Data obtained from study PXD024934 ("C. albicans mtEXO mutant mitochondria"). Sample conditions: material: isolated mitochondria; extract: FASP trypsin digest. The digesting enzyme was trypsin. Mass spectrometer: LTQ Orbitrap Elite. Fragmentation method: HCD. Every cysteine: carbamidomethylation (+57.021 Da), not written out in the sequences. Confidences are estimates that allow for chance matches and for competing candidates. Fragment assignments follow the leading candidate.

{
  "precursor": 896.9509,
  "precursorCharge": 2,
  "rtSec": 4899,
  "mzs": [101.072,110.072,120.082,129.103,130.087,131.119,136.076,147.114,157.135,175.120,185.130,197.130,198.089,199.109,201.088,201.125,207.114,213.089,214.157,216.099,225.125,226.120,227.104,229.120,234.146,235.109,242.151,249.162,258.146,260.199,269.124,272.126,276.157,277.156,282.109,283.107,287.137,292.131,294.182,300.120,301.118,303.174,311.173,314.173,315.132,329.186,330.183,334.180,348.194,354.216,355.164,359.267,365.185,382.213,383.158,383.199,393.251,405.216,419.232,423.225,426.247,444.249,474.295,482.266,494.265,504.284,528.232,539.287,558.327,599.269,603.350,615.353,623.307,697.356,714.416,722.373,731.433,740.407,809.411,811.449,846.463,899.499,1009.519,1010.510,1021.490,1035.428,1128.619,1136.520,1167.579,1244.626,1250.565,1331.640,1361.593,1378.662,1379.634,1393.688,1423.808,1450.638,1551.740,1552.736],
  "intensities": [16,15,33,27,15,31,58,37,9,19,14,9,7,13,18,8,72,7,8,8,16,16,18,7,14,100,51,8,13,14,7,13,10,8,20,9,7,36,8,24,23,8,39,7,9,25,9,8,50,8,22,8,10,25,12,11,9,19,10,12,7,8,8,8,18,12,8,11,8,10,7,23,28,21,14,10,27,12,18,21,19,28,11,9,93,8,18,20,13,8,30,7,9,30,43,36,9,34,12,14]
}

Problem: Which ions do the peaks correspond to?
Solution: 147.114 [y_1], 260.199 [y_2], 359.267 [y_3], 474.295 [y_4], 731.433 [y_7], 846.463 [y_8], 1009.519 [y_9], 1393.688 [y_13], 697.356 [y_13^2], 242.151 [b_2], 329.186 [b_3], 129.103 [y_1-H2O], 130.087 [y_1-NH3], 714.416 [y_7-NH3], 225.125 [b_2-NH3], 311.173 [b_3-H2O], 382.213 [b_4-H2O], 383.199 [b_4-NH3], 214.157 [a_2], 258.146 [internal GSL], 269.124 [internal QSA-H2O], 287.137 [internal QSA], 355.164 [internal APEG], 101.072 [imm(Q)], 136.076 [imm(Y)]

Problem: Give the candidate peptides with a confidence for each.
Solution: LQSAPEGTYN[Deamidated]GSLDVIK
Confidence in the match: 99%